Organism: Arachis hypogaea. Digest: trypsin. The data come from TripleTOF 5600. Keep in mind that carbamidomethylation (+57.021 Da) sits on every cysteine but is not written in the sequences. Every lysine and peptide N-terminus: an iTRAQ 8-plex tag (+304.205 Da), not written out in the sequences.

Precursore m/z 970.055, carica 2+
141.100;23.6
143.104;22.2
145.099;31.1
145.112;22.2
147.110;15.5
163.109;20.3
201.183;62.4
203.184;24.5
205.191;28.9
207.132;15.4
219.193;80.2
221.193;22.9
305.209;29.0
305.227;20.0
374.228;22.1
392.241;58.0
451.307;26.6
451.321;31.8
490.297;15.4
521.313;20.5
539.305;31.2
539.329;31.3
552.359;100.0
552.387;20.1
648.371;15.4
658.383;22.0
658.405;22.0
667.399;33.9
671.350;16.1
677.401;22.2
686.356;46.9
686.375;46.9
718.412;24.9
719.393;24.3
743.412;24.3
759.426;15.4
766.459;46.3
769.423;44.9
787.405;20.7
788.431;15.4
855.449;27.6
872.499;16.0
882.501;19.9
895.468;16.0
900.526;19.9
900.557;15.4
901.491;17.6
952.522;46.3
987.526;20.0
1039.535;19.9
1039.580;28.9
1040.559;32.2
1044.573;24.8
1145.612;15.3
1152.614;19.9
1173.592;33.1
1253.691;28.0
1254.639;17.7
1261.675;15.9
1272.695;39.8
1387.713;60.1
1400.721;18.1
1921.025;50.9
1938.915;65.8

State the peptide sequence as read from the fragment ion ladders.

With m/z 970.055 and charge 2+, the precursor has a neutral mass of 1938.095 Da.

y series from the C-terminal end, starting value H2O + H+ (19.018):
y1 451.321: +432.303 = K(+304.21)
y2 552.359: +101.038 = T
y3 667.399: +115.040 = D
y4 766.459: +99.060 = V
y? 952.522: +186.063 = a gap consistent with W, or A + D, or E + G
y? 1253.691: +301.169 = a gap, left open
MH+ exceeds the last y ion by 685.41, corresponding to a gap, left open

b ladder, starting at 1.007 for a proton, read from the N-terminus:
b1 392.241: +391.234 = S with the terminal +304.21
b2 539.305: +147.064 = F
b3 686.375: +147.070 = F
b5 900.526: +214.151 = a gap consistent with L/I + T
b7 1044.573: +144.047 = a gap consistent with G + S
b9 1272.695: +228.122 = a gap consistent with D + L/I, or E + V
b10 1387.713: +115.018 = D
From the last b ion to the whole peptide (MH+ - H2O): 533.38 = a gap, left open

The complement of y 952.522 lies 87.06 from b 900.526: S
The complement of y 952.522 lies 56.99 from b 1044.573: G
The complement of y 766.459 lies 129.08 from b 1044.573: E

That gives SFF{214.151}SGEVDTK; these steps do not settle the rest.

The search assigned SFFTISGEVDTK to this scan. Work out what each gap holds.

214.151 = TI (calculated 214.132)
Peptide mass: 1938.056 Da (calculated).

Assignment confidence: near certain
Assignments:
451.321 → y1+
552.359 → y2+
667.399 → y3+
766.459 → y4+
952.522 → y6+
1253.691 → y9+
392.241 → b1+
539.305 → b2+
686.375 → b3+
900.526 → b5+
987.526 → b6+
1044.573 → b7+
1173.592 → b8+
1272.695 → b9+
1387.713 → b10+
521.313 → b2-H2O+
769.423 → b4-H2O+
882.501 → b5-H2O+
658.383 → a3+
1145.612 → a8+